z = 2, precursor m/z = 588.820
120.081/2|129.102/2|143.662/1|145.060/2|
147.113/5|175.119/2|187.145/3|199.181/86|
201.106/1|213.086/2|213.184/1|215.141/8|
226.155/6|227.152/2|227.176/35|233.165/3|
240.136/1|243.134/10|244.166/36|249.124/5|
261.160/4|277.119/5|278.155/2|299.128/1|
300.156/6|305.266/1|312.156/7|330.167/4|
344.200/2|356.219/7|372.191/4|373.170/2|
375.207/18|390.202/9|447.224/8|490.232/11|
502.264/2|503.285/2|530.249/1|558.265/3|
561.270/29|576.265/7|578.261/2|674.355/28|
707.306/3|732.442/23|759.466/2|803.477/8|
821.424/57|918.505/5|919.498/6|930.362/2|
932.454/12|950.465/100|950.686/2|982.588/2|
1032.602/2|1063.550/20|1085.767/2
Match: LLEFLADMPK (0.99)
Mods: none; Chemical formula: C55H89N11O15S; Bond coverage: 9 of 9; Measured neutral mass: 1175.625 Da
Marked peaks:
120.081/2 [immonium F]|129.102/2 [y1-H2O]|143.662/1 [?]|145.060/2 [?]|
147.113/5 [y1]|175.119/2 [?]|187.145/3 [?]|199.181/86 [a2]|
201.106/1 [?]|213.086/2 [?]|213.184/1 [?]|215.141/8 [internal LE-CO]|
226.155/6 [y2-H2O]|227.152/2 [?]|227.176/35 [b2]|233.165/3 [internal FL-CO]|
240.136/1 [?]|243.134/10 [internal LE]|244.166/36 [y2]|249.124/5 [internal EF-CO]|
261.160/4 [internal FL]|277.119/5 [internal EF]|278.155/2 [?]|299.128/1 [?]|
300.156/6 [internal LAD]|305.266/1 [?]|312.156/7 [?]|330.167/4 [?]|
344.200/2 [?]|356.219/7 [b3]|372.191/4 [internal LEF-H2O]|373.170/2 [?]|
375.207/18 [y3]|390.202/9 [internal LEF]|447.224/8 [internal FLAD]|490.232/11 [y4]|
502.264/2 [?]|503.285/2 [b4]|530.249/1 [?]|558.265/3 [?]|
561.270/29 [y5]|576.265/7 [?]|578.261/2 [?]|674.355/28 [y6]|
707.306/3 [?]|732.442/23 [?]|759.466/2 [?]|803.477/8 [?]|
821.424/57 [y7]|918.505/5 [?]|919.498/6 [?]|930.362/2 [?]|
932.454/12 [y8-H2O]|950.465/100 [y8]|950.686/2 [?]|982.588/2 [?]|
1032.602/2 [?]|1063.550/20 [y9]|1085.767/2 [?]

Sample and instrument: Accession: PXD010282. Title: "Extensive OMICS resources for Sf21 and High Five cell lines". The study's record names Spodoptera frugiperda and Trichoplusia ni. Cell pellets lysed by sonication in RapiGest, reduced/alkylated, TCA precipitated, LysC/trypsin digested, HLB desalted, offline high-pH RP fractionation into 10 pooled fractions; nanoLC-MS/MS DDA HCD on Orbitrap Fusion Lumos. The sample: strain: High Five; material: cells; extract: tryptic peptides, high pH reversed-phase prefractionated; method: MaxQuant Andromeda peak list, HCD FTMS. Digestion: trypsin. Fragments with a clear isotope pattern were recalculated as singly charged ions.